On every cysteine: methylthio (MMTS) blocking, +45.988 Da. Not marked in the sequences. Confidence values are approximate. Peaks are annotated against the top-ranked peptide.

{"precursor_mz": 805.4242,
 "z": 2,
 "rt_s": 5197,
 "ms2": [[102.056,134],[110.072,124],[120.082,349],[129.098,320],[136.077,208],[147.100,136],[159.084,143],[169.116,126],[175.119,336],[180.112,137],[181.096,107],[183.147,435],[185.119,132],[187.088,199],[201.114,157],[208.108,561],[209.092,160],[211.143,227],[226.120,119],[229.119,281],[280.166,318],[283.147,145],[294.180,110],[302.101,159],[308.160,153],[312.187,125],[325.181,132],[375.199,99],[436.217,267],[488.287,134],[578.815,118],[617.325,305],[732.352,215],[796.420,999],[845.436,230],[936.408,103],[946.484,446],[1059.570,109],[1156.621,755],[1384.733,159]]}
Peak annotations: 102.056 imm E, 175.119 y1+, 208.108 b2-H2O+, 209.092 b2-NH3+, 211.143 internal PL, 226.120 b2+, 229.119 internal VE, 308.160 b3-NH3+, 375.199 y3+, 436.217 b4-H2O+, 488.287 y4+, 578.815 y10++, 617.325 y5+, 732.352 y6+, 796.420 prec-H2O++, 845.436 y7+, 946.484 y8+, 1059.570 y9+, 1156.621 y10+, 1384.733 y12+
Candidate: QPVEPLTLDEIAER (99%)
PTMs: none | Formula: C70H116N18O25 | Theoretical neutral mass: 1608.8359 Da | Intensity explained: 61% | Bonds covered: 10 of 13 | Observed mass: 1608.834 Da

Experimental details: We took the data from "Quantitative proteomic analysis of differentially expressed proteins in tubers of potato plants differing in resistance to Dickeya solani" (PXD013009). The sample under study is from Solanum tuberosum. Experimental condition: material: tuber tissue. Protease: trypsin. Note that the instrument was Q Exactive.